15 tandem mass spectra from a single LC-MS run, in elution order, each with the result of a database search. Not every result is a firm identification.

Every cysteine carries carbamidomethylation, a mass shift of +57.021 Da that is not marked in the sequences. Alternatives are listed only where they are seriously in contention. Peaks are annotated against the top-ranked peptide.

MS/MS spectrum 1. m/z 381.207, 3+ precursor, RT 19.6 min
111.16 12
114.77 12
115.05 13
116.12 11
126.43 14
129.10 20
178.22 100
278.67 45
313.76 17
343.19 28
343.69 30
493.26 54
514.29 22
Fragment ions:
  514.29 y4
  343.19 y7 3+
Candidates, best first:
#1 NRK[GG]DELPR | 35%
#2 other | 65%

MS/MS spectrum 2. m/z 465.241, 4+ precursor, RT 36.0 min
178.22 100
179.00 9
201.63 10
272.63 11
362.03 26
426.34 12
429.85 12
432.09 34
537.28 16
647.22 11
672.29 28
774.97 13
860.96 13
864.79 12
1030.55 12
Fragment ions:
  537.28 y8 2+
  672.29 b5
Candidates, best first:
#1 QREEEIEAQEKAK[GG]R | 30%
#2 QREEEIEAQEK[GG]AKR | 30%
#3 other | 40%

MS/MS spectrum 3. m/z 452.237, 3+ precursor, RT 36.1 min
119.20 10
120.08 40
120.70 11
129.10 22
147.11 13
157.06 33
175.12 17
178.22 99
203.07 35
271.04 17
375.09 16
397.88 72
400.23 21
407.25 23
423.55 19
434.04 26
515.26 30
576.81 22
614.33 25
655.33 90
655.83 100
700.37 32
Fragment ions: no ion series assigned
Candidates, best first: unknown

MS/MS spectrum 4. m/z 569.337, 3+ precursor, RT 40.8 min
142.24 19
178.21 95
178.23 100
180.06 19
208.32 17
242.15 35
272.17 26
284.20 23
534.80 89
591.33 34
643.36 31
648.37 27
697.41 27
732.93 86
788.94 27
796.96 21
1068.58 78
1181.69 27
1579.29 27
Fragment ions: no ion series assigned
Candidates, best first: unassigned

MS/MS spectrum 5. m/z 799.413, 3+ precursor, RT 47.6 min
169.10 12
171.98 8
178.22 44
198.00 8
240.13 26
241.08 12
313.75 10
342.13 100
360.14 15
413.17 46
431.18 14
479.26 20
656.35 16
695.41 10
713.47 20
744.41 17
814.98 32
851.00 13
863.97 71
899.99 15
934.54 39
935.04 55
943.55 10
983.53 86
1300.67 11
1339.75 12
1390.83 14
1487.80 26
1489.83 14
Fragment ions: no ion series assigned
Candidates, best first: unidentified

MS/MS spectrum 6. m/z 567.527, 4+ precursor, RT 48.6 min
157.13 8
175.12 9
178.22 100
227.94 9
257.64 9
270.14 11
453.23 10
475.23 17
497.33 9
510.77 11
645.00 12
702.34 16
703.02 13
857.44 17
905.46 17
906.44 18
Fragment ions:
  175.12 y1
  475.23 y4
  905.46 y8
  453.23 y8 2+
Candidates, best first:
#1 YGDYNK[GG]EIHKPGYLANDR | 35%
#2 YGDYNKEIHK[GG]PGYLANDR | 25%
#3 other | 40%

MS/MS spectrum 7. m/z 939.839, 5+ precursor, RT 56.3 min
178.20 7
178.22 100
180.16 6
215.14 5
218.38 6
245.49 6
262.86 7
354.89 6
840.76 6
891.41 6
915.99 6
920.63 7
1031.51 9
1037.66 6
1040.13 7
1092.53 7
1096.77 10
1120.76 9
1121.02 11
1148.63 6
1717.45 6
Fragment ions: no ion series assigned
Candidates, best first: no reliable match

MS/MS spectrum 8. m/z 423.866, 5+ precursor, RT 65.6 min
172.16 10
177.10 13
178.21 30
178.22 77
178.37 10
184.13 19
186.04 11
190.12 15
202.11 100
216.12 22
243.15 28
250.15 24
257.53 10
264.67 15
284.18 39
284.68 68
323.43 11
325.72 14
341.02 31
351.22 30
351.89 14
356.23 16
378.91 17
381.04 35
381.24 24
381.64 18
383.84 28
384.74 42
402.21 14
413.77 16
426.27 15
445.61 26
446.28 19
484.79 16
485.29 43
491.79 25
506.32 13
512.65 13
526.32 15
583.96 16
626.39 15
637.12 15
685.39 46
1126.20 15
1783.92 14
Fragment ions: no ion series assigned
Candidates, best first: not identified

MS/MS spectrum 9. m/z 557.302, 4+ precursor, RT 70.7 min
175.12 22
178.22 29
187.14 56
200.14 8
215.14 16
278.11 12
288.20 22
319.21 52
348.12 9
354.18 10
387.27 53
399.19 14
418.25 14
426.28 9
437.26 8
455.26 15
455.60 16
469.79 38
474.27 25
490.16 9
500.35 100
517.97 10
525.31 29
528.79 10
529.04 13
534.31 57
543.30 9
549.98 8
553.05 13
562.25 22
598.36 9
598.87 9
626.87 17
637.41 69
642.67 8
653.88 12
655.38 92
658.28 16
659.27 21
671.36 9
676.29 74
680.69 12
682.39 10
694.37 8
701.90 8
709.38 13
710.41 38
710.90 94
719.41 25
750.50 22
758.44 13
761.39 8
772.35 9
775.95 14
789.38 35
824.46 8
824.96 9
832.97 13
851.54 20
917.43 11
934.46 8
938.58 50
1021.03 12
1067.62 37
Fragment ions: no ion series assigned
Candidates, best first: no peptide assigned

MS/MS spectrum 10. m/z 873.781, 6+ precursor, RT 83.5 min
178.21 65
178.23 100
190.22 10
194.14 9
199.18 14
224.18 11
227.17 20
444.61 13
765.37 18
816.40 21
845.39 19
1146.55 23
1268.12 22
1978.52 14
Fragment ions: no ion series assigned
Candidates, best first: no peptide assigned

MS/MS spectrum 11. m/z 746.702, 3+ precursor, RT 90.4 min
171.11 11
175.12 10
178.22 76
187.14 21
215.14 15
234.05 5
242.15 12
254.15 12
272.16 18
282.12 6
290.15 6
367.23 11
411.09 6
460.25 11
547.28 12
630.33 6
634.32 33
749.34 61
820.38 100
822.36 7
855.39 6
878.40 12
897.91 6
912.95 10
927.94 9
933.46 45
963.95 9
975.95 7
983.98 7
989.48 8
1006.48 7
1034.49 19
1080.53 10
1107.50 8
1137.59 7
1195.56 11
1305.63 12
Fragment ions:
  175.12 y1
  933.46 y7
  1034.49 y17 2+
  171.11 b2
  242.15 b3
  1305.63 b12
Candidates, best first:
#1 VAAM[Oxidation]QHGPLPTWM[Oxidation]ETPRQR | 35%
#2 other | 65%

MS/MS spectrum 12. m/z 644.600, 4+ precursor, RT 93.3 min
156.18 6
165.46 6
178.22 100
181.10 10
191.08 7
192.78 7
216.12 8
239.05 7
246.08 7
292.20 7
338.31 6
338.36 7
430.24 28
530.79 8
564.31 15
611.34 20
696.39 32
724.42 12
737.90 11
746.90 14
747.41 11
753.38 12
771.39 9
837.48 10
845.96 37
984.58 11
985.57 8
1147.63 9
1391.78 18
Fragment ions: no ion series assigned
Candidates, best first: none found

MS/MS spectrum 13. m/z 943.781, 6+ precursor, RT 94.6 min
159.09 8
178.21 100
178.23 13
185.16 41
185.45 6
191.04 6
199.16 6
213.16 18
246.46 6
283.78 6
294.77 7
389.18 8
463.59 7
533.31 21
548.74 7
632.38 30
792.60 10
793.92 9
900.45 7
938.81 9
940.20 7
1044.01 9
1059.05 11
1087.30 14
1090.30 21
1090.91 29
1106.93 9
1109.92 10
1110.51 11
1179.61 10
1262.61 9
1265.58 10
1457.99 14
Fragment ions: no ion series assigned
Candidates, best first: no confident match

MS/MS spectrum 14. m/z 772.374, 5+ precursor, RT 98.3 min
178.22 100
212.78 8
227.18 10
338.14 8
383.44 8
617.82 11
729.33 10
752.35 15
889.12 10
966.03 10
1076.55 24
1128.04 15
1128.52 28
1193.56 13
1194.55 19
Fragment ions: no ion series assigned
Candidates, best first: unknown

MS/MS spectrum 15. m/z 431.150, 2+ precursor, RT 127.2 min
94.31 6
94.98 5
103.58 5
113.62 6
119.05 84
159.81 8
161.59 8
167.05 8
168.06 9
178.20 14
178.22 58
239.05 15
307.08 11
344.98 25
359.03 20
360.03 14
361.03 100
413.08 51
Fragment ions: no ion series assigned
Candidates, best first: unknown

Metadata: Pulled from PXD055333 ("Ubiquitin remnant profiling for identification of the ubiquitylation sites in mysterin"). Source species: Homo sapiens. The sample: strain: HEK293T; material: cells; extract: K-ε-GG ubiquitin remnant peptide enrichment. Enzyme: trypsin. Instrument: Orbitrap Fusion Lumos, HCD.